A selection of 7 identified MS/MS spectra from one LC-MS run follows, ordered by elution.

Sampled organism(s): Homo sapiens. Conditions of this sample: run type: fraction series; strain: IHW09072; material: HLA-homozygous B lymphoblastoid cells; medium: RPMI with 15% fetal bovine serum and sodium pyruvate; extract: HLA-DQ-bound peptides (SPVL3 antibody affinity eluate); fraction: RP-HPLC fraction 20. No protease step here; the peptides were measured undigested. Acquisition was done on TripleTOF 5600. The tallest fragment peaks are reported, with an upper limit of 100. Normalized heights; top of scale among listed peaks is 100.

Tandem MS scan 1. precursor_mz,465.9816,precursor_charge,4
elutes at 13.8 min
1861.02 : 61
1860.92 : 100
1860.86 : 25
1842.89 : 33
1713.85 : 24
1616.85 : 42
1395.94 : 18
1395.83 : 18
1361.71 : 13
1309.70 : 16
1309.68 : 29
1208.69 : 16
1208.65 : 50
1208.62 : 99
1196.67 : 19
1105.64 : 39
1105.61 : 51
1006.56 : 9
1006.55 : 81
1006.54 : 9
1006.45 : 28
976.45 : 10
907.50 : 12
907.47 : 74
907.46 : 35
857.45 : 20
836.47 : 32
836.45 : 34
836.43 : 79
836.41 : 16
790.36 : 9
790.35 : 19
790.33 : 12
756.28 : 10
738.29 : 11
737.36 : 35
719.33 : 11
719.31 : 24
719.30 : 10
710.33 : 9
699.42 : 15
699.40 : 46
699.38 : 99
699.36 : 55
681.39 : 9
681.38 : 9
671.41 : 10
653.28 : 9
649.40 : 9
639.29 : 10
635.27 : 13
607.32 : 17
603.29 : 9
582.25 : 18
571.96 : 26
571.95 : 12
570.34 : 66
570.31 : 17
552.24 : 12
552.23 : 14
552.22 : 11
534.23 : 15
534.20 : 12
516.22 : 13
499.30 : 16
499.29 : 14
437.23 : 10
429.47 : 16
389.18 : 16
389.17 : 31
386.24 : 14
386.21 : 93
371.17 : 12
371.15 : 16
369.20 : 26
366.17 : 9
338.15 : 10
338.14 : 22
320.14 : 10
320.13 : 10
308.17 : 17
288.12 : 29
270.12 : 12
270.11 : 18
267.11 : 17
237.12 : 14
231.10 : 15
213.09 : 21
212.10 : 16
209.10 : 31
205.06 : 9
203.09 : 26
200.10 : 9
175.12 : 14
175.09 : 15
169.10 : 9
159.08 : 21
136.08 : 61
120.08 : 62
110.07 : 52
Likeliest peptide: TGETYTCVVAHEALPNR, probability 99%
Modified residues: none
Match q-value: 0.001
Observed mass: 1859.897 Da
Stretches of unproven order: T1-G2, P15-N16
Assigned peaks: y(1) = 175.12 | y(3) = 386.21 | y(4) = 499.30 | y(5) = 570.34 | y(6) = 699.38 | y(7) = 836.43 | y(8) = 907.47 | y(9) = 1006.55 | y(10) = 1105.61 | y(10)^3+ = 369.20 | y(11) = 1208.62 | y(12) = 1309.68 | y(12)^3+ = 437.23 | b(2) = 159.08 | b(3) = 288.12 | b(4) = 389.17 | b(5) = 552.23 | b(6) = 653.28 | b(7) = 756.28 | y(6)-H2O = 681.38 | b(3)-H2O = 270.11 | b(4)-H2O = 371.15 | b(5)-H2O = 534.23 | b(6)-H2O = 635.27 | b(7)-H2O = 738.29 | CV-CO internal = 175.09 | CV internal = 203.09 | TC internal = 205.06 | AH internal = 209.10 | PN internal = 212.10 | ET-H2O internal = 213.09 | ET internal = 231.10 | HE internal = 267.11 | VAH internal = 308.17 | TYT internal = 366.17 | imm(H) = 110.07 | imm(Y) = 136.08

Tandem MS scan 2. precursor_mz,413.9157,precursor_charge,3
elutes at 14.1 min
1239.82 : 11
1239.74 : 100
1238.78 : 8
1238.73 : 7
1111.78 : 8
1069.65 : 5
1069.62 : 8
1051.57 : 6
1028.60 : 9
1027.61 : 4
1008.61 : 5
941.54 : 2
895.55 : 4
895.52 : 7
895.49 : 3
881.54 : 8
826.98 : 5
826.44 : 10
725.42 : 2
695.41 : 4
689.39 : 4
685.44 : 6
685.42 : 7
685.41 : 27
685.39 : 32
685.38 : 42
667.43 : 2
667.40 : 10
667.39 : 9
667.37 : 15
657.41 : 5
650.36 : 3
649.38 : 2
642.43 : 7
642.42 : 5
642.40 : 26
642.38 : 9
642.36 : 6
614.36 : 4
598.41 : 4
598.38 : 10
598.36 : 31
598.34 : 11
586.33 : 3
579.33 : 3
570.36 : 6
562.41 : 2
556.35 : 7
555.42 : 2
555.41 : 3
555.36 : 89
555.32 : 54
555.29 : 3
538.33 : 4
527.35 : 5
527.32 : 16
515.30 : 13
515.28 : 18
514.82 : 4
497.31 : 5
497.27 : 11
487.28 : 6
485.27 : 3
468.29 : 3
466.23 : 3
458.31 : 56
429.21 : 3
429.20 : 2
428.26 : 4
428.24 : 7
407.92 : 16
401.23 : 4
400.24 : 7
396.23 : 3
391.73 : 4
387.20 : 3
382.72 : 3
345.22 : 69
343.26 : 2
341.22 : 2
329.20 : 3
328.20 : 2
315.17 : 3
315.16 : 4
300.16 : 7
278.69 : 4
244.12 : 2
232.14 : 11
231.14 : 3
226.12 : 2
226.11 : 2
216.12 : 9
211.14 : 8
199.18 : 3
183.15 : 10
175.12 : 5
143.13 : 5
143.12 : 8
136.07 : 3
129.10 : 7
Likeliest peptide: AVKDLASPLIGR, probability 99%
Modified residues: none
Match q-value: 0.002
Observed mass: 1238.725 Da
Stretches of unproven order: A1-V2, D4-L5
Assigned peaks: y(1) = 175.12 | y(2) = 232.14 | y(3) = 345.22 | y(4) = 458.31 | y(5) = 555.36 | y(6) = 642.40 | y(9) = 941.54 | y(10) = 1069.65 | b(5) = 527.32 | b(6) = 598.36 | b(7) = 685.39 | b(8)^2+ = 391.73 | b(9) = 895.52 | b(10) = 1008.61 | y(3)-NH3 = 328.20 | y(5)-NH3 = 538.33 | y(7)-H2O = 695.41 | b(4)-H2O = 396.23 | b(7)-H2O = 667.37 | b(8)-H2O^2+ = 382.72 | a(2) = 143.12 | a(6) = 570.36 | precursor-H2O^3+ = 407.92 | precursor = 1239.74 | DLA internal = 300.16 | KDLA internal = 428.26

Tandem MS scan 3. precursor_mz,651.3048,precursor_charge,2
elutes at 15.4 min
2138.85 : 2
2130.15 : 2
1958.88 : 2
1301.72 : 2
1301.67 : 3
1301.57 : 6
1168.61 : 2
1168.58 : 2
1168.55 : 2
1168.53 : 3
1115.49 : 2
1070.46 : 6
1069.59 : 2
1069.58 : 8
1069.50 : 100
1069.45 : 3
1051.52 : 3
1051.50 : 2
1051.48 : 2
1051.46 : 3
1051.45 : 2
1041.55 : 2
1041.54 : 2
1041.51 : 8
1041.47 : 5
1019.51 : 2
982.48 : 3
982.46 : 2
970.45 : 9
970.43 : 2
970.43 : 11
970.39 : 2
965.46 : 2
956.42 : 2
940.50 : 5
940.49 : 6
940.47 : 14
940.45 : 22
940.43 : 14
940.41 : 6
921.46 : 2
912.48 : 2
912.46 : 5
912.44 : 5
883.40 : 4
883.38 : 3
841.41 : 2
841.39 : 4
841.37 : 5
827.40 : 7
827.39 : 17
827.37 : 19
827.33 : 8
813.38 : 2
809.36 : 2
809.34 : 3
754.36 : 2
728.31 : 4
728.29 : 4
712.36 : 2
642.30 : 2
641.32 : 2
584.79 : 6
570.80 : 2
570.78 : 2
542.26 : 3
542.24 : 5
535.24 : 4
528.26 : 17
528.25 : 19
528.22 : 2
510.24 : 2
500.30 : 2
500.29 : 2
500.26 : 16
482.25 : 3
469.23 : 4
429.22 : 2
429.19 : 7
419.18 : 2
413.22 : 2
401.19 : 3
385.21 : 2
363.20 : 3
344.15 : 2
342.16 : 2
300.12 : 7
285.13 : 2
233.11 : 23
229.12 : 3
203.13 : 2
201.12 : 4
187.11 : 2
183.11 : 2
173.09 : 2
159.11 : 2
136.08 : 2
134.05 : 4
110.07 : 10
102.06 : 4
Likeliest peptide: VSGFHPSDIEVD, probability 99%
Modified residues: none
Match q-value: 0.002
Observed mass: 1300.595 Da
Stretches of unproven order: V1-S2, G3-H5, P6-S7
Assigned peaks: y(1) = 134.05 | y(2) = 233.11 | y(10) = 1115.49 | b(2) = 187.11 | b(5) = 528.26 | b(7) = 712.36 | b(8) = 827.37 | b(9) = 940.45 | b(10) = 1069.50 | b(10)^2+ = 535.24 | b(11) = 1168.55 | b(11)^2+ = 584.79 | y(3)-H2O = 344.15 | b(5)-H2O = 510.24 | b(8)-H2O = 809.36 | b(10)-H2O = 1051.48 | a(2) = 159.11 | a(5) = 500.26 | a(9) = 912.46 | a(10) = 1041.51 | precursor-H2O^2+ = 642.30 | PSD internal = 300.12 | GFH internal = 342.16 | SGFH internal = 429.19 | PSDIEV internal = 641.32 | imm(H) = 110.07

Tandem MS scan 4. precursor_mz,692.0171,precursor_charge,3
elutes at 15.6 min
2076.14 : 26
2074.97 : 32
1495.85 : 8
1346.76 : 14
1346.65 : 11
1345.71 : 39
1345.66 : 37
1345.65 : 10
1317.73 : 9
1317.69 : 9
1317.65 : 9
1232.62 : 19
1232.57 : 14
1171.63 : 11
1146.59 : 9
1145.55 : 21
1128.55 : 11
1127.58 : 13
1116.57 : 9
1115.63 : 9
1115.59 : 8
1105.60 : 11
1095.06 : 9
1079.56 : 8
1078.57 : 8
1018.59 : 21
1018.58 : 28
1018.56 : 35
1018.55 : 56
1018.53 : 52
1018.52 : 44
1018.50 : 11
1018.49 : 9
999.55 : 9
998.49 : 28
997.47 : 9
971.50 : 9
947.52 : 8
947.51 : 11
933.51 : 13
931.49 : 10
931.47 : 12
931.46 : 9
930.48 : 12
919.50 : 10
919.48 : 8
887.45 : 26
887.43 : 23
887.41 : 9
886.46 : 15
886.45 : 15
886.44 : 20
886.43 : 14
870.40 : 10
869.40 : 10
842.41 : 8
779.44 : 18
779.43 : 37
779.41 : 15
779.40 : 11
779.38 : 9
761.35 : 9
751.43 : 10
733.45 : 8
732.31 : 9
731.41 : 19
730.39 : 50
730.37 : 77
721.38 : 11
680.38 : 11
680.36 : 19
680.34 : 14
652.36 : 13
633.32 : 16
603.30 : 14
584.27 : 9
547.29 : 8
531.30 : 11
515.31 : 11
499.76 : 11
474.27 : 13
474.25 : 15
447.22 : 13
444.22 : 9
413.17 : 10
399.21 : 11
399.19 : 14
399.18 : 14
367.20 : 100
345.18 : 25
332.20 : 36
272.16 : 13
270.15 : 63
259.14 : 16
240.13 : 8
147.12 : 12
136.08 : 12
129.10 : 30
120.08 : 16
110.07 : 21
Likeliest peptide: [-17.0265]-QSVDYRHKFSLPSVDGQK, probability 99%
Modified residues: cyclisation to pyroglutamate on the N-terminus
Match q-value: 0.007
Observed mass: 2073.029 Da
Stretches of unproven order: Q1-D4, Y5-R6, S10-L11, S13-V14, G16-Q17
Assigned peaks: y(1) = 147.12 | y(3) = 332.20 | y(4) = 447.22 | y(6) = 633.32 | y(7) = 730.37 | y(9) = 930.48 | b(4) = 413.17 | b(6) = 732.31 | b(7) = 869.40 | b(8) = 997.47 | b(12)^2+ = 721.38 | y(1)-H2O = 129.10 | a(3) = 270.15 | imm(H) = 110.07 | imm(Y) = 136.08 | b(7) M+1 = 870.40 | y(9) M+1 = 931.47 | y(9) M+1 = 931.49

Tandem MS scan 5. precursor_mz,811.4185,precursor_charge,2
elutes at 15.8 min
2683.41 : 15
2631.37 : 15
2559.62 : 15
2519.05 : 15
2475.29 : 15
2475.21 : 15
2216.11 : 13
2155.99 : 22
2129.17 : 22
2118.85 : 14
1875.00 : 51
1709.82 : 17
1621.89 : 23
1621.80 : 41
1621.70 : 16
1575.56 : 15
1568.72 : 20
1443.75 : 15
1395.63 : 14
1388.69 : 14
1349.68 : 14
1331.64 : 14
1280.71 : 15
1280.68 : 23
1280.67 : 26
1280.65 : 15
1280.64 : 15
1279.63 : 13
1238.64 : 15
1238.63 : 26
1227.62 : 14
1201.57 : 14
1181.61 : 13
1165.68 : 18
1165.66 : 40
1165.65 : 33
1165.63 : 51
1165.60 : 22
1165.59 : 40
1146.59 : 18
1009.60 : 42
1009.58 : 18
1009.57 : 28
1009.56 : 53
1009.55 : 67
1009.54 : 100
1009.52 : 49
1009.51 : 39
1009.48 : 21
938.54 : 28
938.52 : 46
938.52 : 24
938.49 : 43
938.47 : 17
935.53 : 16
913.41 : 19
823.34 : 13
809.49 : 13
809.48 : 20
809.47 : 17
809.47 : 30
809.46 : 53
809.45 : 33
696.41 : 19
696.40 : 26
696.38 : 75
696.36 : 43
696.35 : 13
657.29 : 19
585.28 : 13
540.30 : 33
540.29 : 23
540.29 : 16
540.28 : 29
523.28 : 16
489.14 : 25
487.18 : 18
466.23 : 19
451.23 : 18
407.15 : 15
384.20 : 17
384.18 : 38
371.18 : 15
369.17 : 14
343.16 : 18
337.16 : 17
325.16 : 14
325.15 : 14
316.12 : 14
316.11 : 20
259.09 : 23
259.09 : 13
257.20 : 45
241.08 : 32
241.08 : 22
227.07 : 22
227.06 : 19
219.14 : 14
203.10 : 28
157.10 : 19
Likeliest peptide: GVGQDGVAELGVRPGGGP, probability 90%
Modified residues: none
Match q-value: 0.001
Observed mass: 1620.822 Da
Stretches of unproven order: G1-Q4, G6-V7, G11-V12, P14-P18
Assigned peaks: y(5) = 384.18 | y(6) = 540.29 | y(8) = 696.38 | y(9) = 809.47 | y(10) = 938.49 | y(11) = 1009.54 | y(13) = 1165.63 | y(14) = 1280.65 | b(13) = 1238.64 | y(6)-NH3 = 523.28 | y(15)-NH3^2+ = 696.35 | b(4)-NH3 = 325.15

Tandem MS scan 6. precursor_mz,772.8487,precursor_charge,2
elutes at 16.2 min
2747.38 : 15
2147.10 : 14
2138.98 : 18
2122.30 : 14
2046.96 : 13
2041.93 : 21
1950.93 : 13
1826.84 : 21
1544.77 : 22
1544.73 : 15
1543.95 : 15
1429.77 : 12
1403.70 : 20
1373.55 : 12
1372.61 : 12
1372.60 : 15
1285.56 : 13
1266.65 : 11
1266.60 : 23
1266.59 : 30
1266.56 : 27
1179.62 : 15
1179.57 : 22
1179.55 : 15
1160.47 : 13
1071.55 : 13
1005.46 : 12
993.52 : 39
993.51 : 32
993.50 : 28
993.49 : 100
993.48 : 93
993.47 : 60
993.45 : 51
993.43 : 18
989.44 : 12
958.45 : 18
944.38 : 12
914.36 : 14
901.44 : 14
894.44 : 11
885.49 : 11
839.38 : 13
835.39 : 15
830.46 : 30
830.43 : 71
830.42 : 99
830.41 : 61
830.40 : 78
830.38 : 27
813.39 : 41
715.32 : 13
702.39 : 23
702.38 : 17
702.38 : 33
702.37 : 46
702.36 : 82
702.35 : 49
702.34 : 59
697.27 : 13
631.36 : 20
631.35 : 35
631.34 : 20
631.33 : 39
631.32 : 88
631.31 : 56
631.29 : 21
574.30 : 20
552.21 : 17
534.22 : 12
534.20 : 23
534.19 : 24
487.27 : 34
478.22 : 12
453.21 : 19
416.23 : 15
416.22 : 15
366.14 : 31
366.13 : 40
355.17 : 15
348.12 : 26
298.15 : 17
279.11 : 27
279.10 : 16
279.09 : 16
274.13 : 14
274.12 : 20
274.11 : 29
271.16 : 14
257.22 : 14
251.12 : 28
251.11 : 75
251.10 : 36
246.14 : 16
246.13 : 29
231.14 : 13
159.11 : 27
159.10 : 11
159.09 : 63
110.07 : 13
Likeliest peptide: DYSWYQAGSARSGP, probability 99%
Modified residues: none
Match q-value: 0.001
Observed mass: 1543.683 Da
Stretches of unproven order: D1-Y2
Assigned peaks: y(4) = 416.23 | y(5) = 487.27 | y(6) = 574.30 | y(7) = 631.32 | y(8) = 702.35 | y(9) = 830.41 | y(10) = 993.48 | y(11) = 1179.55 | y(12) = 1266.59 | b(2) = 279.10 | b(3) = 366.13 | b(4) = 552.21 | b(7) = 914.36 | b(11) = 1285.56 | b(12) = 1372.60 | b(13)^2+ = 715.32 | y(9)-NH3 = 813.39 | b(3)-H2O = 348.12 | b(4)-H2O = 534.20 | b(5)-H2O = 697.27 | a(2) = 251.11 | imm(W) = 159.09

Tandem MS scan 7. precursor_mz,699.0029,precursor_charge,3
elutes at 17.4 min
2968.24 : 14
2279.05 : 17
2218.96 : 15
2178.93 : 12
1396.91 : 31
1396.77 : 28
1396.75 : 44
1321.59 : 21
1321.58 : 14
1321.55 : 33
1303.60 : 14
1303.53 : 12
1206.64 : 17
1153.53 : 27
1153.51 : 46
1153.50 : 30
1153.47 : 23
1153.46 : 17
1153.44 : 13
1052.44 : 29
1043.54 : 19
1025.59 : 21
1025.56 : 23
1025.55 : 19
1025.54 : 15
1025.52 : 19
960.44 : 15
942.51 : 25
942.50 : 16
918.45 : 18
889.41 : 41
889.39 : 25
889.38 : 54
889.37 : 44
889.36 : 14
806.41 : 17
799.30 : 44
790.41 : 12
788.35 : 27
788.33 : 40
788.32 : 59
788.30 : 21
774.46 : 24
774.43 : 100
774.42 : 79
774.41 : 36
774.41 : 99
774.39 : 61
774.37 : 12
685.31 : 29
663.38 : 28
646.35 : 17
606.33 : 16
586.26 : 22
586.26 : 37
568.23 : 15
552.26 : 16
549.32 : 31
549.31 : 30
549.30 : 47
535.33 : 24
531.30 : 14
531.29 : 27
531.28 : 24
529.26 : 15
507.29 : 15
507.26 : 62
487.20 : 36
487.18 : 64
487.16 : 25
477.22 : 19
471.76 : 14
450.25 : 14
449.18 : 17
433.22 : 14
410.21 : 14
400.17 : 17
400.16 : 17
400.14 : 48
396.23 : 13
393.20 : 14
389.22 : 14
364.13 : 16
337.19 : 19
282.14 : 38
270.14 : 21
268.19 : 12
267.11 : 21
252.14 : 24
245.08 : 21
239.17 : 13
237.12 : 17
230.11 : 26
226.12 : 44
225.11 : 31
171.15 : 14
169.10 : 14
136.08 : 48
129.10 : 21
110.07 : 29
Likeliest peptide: VPAPPSPQPATYTCVVSHED, probability 99%
Modified residues: none
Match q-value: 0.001
Observed mass: 2093.987 Da
Stretches of unproven order: V1-S6, P9-A10, H18-D20
Assigned peaks: y(3) = 400.14 | y(4) = 487.18 | y(5) = 586.26 | y(6) = 685.31 | y(7) = 788.32 | y(8) = 889.37 | y(9) = 1052.44 | y(10) = 1153.47 | y(12) = 1321.58 | b(6) = 549.31 | b(7) = 646.35 | b(8) = 774.41 | b(10) = 942.50 | b(11) = 1043.54 | b(12) = 1206.64 | y(2)-H2O = 245.08 | y(5)-H2O = 568.23 | y(12)-H2O = 1303.53 | b(6)-H2O = 531.29 | b(11)-H2O = 1025.54 | PAT-H2O internal = 252.14 | PAT internal = 270.14 | PPS internal = 282.14 | PPSPQ internal = 507.26 | imm(H) = 110.07 | imm(Y) = 136.08